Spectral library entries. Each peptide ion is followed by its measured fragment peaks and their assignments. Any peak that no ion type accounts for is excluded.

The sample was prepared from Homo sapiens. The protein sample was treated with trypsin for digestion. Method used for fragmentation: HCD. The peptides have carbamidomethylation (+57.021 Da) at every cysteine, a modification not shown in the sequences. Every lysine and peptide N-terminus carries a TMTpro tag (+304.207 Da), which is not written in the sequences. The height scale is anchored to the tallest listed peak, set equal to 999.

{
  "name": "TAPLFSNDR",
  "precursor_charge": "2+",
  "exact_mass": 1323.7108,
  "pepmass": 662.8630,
  "mz_values": [112.087,120.081,158.092,175.119,273.119,290.147,358.213,387.162,406.263,477.300,491.222,621.264,638.288,654.358,659.441,674.312,687.436,806.511,831.398,834.505,848.425,919.463],
  "intensity_values": [101,321,115,999,97,64,75,109,274,352,85,75,83,62,95,111,309,63,140,87,322,206],
  "ion": ["R-NH3 immonium","F immonium","y1-NH3+","y1+","y2-NH3+","y2+","PLF internal","y3-NH3+","b1+","b2+","y4+","y5-NH3+","y5+","precursor-NH3++","a4+","PLFSND internal","b4+","a5+","y7-NH3+","b5+","y7+","y8+"]
}
Confidence: 0.99

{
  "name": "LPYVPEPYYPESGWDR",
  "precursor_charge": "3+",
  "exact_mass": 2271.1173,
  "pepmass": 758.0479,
  "mz_values": [136.076,159.092,175.119,199.108,227.103,233.128,261.123,305.216,324.155,390.305,418.300,423.691,424.188,515.352,533.245,620.278,650.421,672.261,678.416,749.321,749.490,777.484,829.350,846.373,1003.580,1009.436,1172.498,1269.552,1380.581,1495.645],
  "intensity_values": [266,38,249,275,307,427,380,123,49,180,999,72,79,62,36,195,176,45,663,76,110,385,59,828,79,281,125,395,34,116],
  "ion": ["Y immonium","W immonium","y1+","PE-CO internal","PE internal","PY-CO internal","PY internal","intact tag","PEP internal","a1+","b1+","y7++","PYY internal","b2+","y4+","y5+","a3+","PESGWD internal","b3+","y6+","a4+","b4+","y7-NH3+","y7+","b6+","y8+","y9+","y10+","y11-H2O+","y12+"]
}
Confidence: 0.99

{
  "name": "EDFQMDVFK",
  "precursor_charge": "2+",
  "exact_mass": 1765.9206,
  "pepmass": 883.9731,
  "mz_values": [120.081,305.215,434.257,451.321,549.285,598.390,696.350,697.458,812.486,824.412,943.523,955.458,1070.478,1169.548],
  "intensity_values": [443,682,361,839,654,420,269,456,163,488,218,176,999,324],
  "ion": ["F immonium","intact tag","b1+","y1+","b2+","y2+","b3+","y3+","y4+","b4+","y5+","b5+","b6+","b7+"]
}
Confidence: 0.99

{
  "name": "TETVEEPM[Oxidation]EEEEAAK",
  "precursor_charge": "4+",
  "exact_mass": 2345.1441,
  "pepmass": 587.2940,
  "mz_values": [261.683,305.216,374.138,451.321,503.178,522.358,535.305,593.395,618.343,636.353,735.420,864.464,993.508],
  "intensity_values": [138,179,167,999,122,618,275,235,371,674,340,222,411],
  "ion": ["y2++","intact tag","EPM[Oxidation] internal","y1+","EEPM[Oxidation] internal","y2+","b2+","y3+","b3-H2O+","b3+","b4+","b5+","b6+"]
}
Confidence: 0.99

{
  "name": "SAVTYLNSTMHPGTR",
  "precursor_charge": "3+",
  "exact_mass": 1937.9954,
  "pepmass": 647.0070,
  "mz_values": [110.071,136.075,175.119,284.153,305.216,333.187,392.248,413.214,430.240,463.285,534.356,562.353,567.299,645.390,663.400,698.339,798.469,799.387,808.453,826.463,886.419,939.549,940.550,983.439,1000.461,1001.464,1113.543],
  "intensity_values": [378,999,115,40,67,40,68,98,514,265,57,385,169,312,519,122,78,91,102,236,159,54,57,77,205,253,64],
  "ion": ["H immonium","Y immonium","y1+","y5++","intact tag","y3+","b1+","y4-NH3+","y4+","b2+","a3+","b3+","y5+","b4-H2O+","b4+","y6+","a5+","y7+","b5-H2O+","b5+","y8+","b6+","b6+ iso1","y9-NH3+","y9+","y9+ iso1","y10+"]
}
Confidence: 0.99

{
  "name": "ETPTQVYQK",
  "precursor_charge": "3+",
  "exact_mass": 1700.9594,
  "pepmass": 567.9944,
  "mz_values": [136.075,281.681,305.217,327.165,434.259,451.322,517.295,535.307,561.369,562.356,579.380,715.397,733.409,742.441,833.472,841.509,843.458,861.470],
  "intensity_values": [671,89,171,92,256,879,112,999,62,254,383,266,215,273,123,92,95,421],
  "ion": ["Y immonium","y2-NH3++","intact tag","PTQ internal","b1+","y1+","b2-H2O+","b2+","y2-H2O+","y2-NH3+","y2+","b4-H2O+","b4+","y3+","a5+","y4+","b5-H2O+","b5+"]
}
Confidence: 0.99